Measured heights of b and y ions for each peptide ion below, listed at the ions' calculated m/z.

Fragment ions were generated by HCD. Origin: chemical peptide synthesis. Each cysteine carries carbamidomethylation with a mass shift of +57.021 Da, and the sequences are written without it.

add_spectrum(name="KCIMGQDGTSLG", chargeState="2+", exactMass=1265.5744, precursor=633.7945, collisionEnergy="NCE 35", mzs=np.array([189.123,289.133,402.217,417.186,533.257,718.337,833.364,890.386,991.434,1078.466]), intensities=np.array([100,48,67,26,78,61,48,46,72,58]), assignment=["y2","b2","b3","b7^2","b4","b6","b7","b8","b9","b10"])

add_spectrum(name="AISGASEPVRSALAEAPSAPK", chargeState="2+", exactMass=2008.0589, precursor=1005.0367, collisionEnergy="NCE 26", mzs=np.array([147.113,244.166,315.203,499.287,570.325,697.394,699.367,720.378,755.897,805.431,869.460,912.976,1126.585,1239.669,1310.706,1393.780,1439.749,1510.786,1694.871,1737.913,1765.908]), intensities=np.array([7,97,14,74,50,15,12,10,24,8,8,11,9,11,19,21,84,97,18,17,100]), assignment=["y1","y2","y3","y5","y6","y14^2","y7","b15^2","b16^2","y16^2","y18^2","y19^2","b12","b13","b14","y14","b15","b16","b18","y18","b19"])

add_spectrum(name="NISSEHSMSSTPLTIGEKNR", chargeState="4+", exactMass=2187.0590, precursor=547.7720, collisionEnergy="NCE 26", mzs=np.array([175.119,228.134,289.162,302.164,343.201,409.230,514.298,553.282,564.822,603.321,608.338,625.307,651.854,654.318,692.013,716.405,717.375,760.891,817.453,1258.537]), intensities=np.array([3,9,1,1,2,3,16,4,1,9,5,6,6,100,4,3,3,6,4,1]), assignment=["y1","b2","y2","y5^2","y9^3","y7^2","y9^2","y15^3","y10^2","y5","y11^2","y17^3","y12^2","y18^3","y19^3","y6","y13^2","y14^2","y7","b12"])

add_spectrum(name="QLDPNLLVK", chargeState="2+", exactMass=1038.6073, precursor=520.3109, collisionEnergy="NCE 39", mzs=np.array([147.113,242.150,246.181,342.226,357.177,359.265,472.349,568.273,586.392,681.357,683.445,798.472,911.556]), intensities=np.array([92,9,62,40,4,39,26,4,33,3,100,23,3]), assignment=["y1","b2","y2","y6^2","b3","y3","y4","b5","y5","b6","y6","y7","y8"])

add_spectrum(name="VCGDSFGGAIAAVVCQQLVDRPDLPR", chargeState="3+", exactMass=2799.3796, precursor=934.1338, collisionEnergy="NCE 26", mzs=np.array([175.119,260.106,272.172,317.128,377.222,385.256,432.155,484.270,519.187,666.255,723.277,748.886,753.437,798.420,847.954,883.473,918.991,975.533,1011.052,1039.562,1068.073,1141.607,1185.123,1208.573,1242.637,1271.148,1351.163]), intensities=np.array([13,50,6,5,9,33,16,3,6,8,3,5,12,11,7,23,38,35,11,28,100,36,33,7,12,73,7]), assignment=["y1","b2","y2","b3","y6^2","y3","b4","y8^2","b5","b6","b7","y12^2","y6","y13^2","y14^2","y15^2","y16^2","y17^2","y18^2","y19^2","y20^2","y21^2","y22^2","b23^2","y23^2","y24^2","y25^2"])

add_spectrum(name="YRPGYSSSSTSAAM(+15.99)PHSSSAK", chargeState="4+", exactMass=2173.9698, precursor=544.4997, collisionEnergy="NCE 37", mzs=np.array([147.113,218.150,308.656,320.172,357.182,362.674,392.214,430.700,466.219,474.246,479.246,501.737,545.253,616.305,637.309,713.358,724.341,811.373,860.393,898.405,931.430,1002.467]), intensities=np.array([39,10,5,22,11,15,7,12,14,15,25,17,47,15,32,100,24,14,13,9,16,7]), assignment=["y1","y2","y6^2","b2","y7^2","b6^2","y4","y8^2","y9^2","b4","y5","y10^2","y11^2","y6","b5","y7","b6","b7","y8","b8","y9","y10"])

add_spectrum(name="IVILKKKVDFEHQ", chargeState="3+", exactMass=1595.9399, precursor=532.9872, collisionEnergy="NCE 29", mzs=np.array([147.076,213.160,284.135,326.244,412.310,413.178,439.328,451.722,461.844,515.769,519.358,560.246,579.817,636.359,657.413,675.273,692.901,695.518,725.943,742.435,774.342,902.437,1030.532,1158.627]), intensities=np.array([16,29,8,6,2,1,2,2,2,4,2,7,16,25,1,6,100,1,13,29,6,5,5,1]), assignment=["y1","b2","y2","b3","b7^2","y3","b4","y7^2","b8^2","y8^2","b9^2","y4","y9^2","y10^2","b11^2","y5","y11^2","b6","b12^2","y12^2","y6","y7","y8","y9"])

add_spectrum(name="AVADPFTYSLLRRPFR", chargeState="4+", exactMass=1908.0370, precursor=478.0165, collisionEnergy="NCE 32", mzs=np.array([171.113,175.119,242.150,282.180,485.945,518.296,556.639,580.318,604.357,613.341,654.880,728.415,776.941,834.454]), intensities=np.array([19,6,2,2,2,100,8,14,8,2,15,14,18,2]), assignment=["b2","y1","b3","y6^3","y11^3","y12^3","y13^3","y14^3","y9^2","y15^3","y10^2","y11^2","y12^2","y13^2"])

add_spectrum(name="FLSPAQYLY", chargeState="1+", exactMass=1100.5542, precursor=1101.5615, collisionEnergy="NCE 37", mzs=np.array([182.081,261.160,295.165,348.192,445.245,458.229,516.282,586.287,644.340,754.377,807.404]), intensities=np.array([17,100,24,63,12,6,15,2,8,3,4]), assignment=["y1","b2","y2","b3","b4","y3","b5","y4","b6","y6","b7"])

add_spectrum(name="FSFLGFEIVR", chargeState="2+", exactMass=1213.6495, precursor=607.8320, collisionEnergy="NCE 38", mzs=np.array([175.119,235.108,274.187,382.176,387.271,516.314,663.382,720.404,833.488,980.556,1067.588]), intensities=np.array([15,21,4,3,10,8,14,100,41,24,16]), assignment=["y1","b2","y2","b3","y3","y4","y5","y6","y7","y8","y9"])

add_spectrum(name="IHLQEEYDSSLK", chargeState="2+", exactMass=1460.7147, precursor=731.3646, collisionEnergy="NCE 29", mzs=np.array([147.113,251.150,260.197,364.234,434.261,492.293,549.288,674.823,712.351,970.436,1098.495,1211.579]), intensities=np.array([24,100,10,21,10,10,8,91,6,11,53,38]), assignment=["y1","b2","y2","b3","y4","b4","y5","y11^2","y6","y8","y9","y10"])

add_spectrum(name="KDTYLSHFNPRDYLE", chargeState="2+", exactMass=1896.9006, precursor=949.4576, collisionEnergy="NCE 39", mzs=np.array([148.060,244.129,261.145,345.177,508.240,595.783,621.324,695.336,792.389,845.415,906.432,1053.500,1190.559,1277.591,1390.675]), intensities=np.array([36,78,13,29,17,15,9,10,94,9,61,100,40,84,30]), assignment=["y1","b2","y2","b3","b4","y9^2","b5","y5","y6","b7","y7","y8","y9","y10","y11"])

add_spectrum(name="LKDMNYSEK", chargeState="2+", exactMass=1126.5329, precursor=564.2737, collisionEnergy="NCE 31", mzs=np.array([147.113,242.186,357.213,363.187,507.732,526.251,640.294,771.334,886.361,1014.456]), intensities=np.array([12,11,3,9,38,4,4,13,100,9]), assignment=["y1","b2","b3","y3","y8^2","y4","y5","y6","y7","y8"])

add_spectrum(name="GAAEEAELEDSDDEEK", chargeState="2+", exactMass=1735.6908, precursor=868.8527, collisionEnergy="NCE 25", mzs=np.array([200.103,329.146,405.198,458.188,529.225,658.268,722.284,771.352,804.823,837.311,900.395,966.353,1079.438,1208.480,1279.517,1408.560]), intensities=np.array([14,21,11,32,18,44,18,35,10,68,13,100,91,67,60,13]), assignment=["b3","b4","y3","b5","b6","b7","y6","b8","y14^2","y7","b9","y8","y9","y10","y11","y12"])